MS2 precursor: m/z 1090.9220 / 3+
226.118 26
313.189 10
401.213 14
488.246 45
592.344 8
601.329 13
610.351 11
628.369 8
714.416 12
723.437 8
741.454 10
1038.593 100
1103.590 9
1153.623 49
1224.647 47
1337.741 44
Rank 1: AAAVTTLLADEGTLTAFSSILADPQVLLSPER, probability 90%
Chemical formula: C145H240N36O49
Calculated monoisotopic mass: 3269.7395 Da
Share of listed intensity explained: 96%
Neutral mass: 3269.744 Da
Peaks accounted for: y9+ = 1038.593 | y10+ = 1153.623 | y11+ = 1224.647 | y4+ = 488.246 | y12+ = 1337.741 | internal PQ = 226.118 | y3+ = 401.213 | y5+ = 601.329 | y6+ = 714.416 | b7-H2O+ = 610.351 | b8+ = 741.454 | b4+ = 313.189 | b8-H2O+ = 723.437 | b7+ = 628.369

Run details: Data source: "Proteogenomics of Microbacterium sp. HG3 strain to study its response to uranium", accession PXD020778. Sample from Microbacterium sp. Sample conditions: strain: HG3. For digestion, trypsin was used. MS/MS acquired on Q Exactive HF.